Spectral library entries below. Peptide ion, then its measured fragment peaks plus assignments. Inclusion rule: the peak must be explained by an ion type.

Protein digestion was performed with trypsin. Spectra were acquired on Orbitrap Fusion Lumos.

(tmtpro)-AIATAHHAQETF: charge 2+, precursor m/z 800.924
<peaks>
110.071[56] <H immonium>;
209.104[13] <internal-AH>;
376.251[17] <b1>;
435.261[47] <b6^2>;
466.204[18] <internal-HAQE>;
489.337[16] <b2>;
503.791[95] <b7^2>;
539.310[71] <b8^2>;
560.373[20] <b3>;
603.338[64] <b9^2>;
661.422[26] <b4>;
667.860[64] <b10^2>;
709.380[27] <b11-18^2>;
714.448[19] <b5-18>;
718.384[14] <b11^2>;
732.332[37] <y6>;
732.458[87] <b5>;
791.919[16] <precursor-18^2>;
792.410[10] <precursor-17^2>;
841.525[32] <a6>;
869.398[15] <y7>;
869.516[100] <b6>;
1006.571[11] <b7>
</peaks>
Assignment confidence: very strong, 99%

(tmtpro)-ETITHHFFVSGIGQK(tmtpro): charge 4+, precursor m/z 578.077
<peaks>
110.071[24] <H immonium>;
186.086[9] <internal-GQ>;
226.163[5] <y1^2>;
281.678[25] <y2-17^2>;
285.134[7] <internal-HF>;
305.213[11] <intact tag>;
310.189[10] <y3-17^2>;
434.256[5] <b1>;
434.745[5] <b5-18^2>;
443.750[18] <b5^2>;
451.319[100] <y1>;
512.279[78] <b6^2>;
535.303[8] <b2>;
562.350[20] <y2-17>;
585.813[80] <b7^2>;
619.371[18] <y3-17>;
636.398[45] <y3>;
648.387[10] <b3>;
659.347[59] <b8^2>;
708.881[23] <b9^2>;
743.392[11] <b10-18^2>;
743.894[13] <b10-18^2 13C>;
749.433[21] <b4>;
771.902[22] <b11-18^2>;
780.907[21] <b11^2>;
781.409[23] <b11^2 13C>;
858.497[8] <a5>;
868.484[7] <b5-18>;
886.492[39] <b5>
</peaks>
Assignment confidence: very strong, 99%

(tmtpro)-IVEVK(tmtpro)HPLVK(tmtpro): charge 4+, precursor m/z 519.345
<peaks>
110.071[27] <H immonium>;
305.214[20] <intact tag>;
380.767[13] <y4^2>;
418.298[17] <b1>;
438.951[13] <b6^3>;
451.320[51] <y1>;
517.368[10] <b2>;
550.388[61] <y2>;
589.393[100] <b5^2>;
646.409[30] <b3>;
657.923[44] <b6^2>;
663.474[27] <y3>;
760.525[40] <y4>;
880.550[12] <y5-17>
</peaks>
Assignment confidence: very strong, 99%

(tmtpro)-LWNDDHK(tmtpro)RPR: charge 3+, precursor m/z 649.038
<peaks>
272.171[15] <y2>;
305.215[5] <intact tag>;
390.305[5] <a1>;
418.298[16] <b1>;
490.807[21] <y5-17^2>;
499.320[100] <y5^2>;
547.829[6] <y6-18^2>;
548.320[14] <y6-17^2>;
556.834[42] <y6^2>;
643.035[28] <precursor-18^3>;
643.364[60] <precursor-17^3>;
718.424[4] <b3>;
755.895[5] <y9-17^2>;
764.411[10] <y9^2>;
948.473[40] <b5>;
997.633[15] <y5>
</peaks>
Assignment confidence: very strong, 99%